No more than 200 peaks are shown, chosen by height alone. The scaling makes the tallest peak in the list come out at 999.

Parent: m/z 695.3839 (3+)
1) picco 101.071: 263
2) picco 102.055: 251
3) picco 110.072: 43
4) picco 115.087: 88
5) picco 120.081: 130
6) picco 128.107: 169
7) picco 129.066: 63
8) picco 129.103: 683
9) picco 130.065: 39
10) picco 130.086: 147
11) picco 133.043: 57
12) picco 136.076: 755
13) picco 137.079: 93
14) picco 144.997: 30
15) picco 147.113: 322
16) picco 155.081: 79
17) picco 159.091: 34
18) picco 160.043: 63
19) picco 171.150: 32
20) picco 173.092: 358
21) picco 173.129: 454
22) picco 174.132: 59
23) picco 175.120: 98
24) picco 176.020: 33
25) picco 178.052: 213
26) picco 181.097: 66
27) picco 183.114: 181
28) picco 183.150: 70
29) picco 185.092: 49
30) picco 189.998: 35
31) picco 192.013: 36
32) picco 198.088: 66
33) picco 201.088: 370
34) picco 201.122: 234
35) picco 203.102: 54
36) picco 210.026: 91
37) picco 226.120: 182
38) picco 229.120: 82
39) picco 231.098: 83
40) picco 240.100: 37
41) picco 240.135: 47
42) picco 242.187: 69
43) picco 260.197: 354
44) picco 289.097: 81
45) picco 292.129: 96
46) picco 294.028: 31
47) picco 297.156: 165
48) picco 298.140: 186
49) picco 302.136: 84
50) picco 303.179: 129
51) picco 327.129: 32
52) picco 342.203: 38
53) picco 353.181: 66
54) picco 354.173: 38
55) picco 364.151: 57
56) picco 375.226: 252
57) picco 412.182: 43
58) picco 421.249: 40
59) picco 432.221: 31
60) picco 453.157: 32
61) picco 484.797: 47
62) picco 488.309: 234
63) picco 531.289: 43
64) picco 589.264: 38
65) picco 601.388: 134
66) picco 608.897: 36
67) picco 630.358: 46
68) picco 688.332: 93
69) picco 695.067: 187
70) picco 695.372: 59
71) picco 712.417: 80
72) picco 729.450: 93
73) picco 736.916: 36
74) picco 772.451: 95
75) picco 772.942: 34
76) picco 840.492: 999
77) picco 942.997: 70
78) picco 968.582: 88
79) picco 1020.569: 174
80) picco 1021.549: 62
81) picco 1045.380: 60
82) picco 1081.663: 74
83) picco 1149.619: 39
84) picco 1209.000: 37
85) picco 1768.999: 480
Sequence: VTDPQAYEVLKPIVVEQR
Est. probability: 0.99
Modifications: none; Monoisotopic mass: 2083.1314 Da; Intensity explained: 45%; Bonds covered: 12 of 17; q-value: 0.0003; Stretches of unproven order: V1-T2, P4-Q5, Y7-V9, P12-I13
Assigned peaks: Imm-Q at 101.071, Imm-E at 102.055, Imm-Y at 136.076, Imm-Y 13C at 137.079, a2 at 173.129, a2 13C at 174.132, y1 at 175.120, b2-H2O at 183.114, b2 at 201.122, internal-PQA at 297.156, b3-H2O at 298.140, y2 at 303.179, internal-EVL at 342.203, internal-AYE at 364.151, internal-DPQA at 412.182, y3 at 432.221, y8^2+ at 484.797, y4 at 531.289, internal-PQAYE at 589.264, y5 at 630.358, internal-PQAYEV at 688.332, y12^2+ at 736.916, y13^2+ at 772.451, y7 at 840.492, y8 at 968.582, y9 at 1081.663, y15 at 1768.999

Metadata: The enzyme used for digestion was trypsin. Source instrument: Orbitrap Fusion. Fragments with a clear isotope pattern were recalculated as singly charged ions.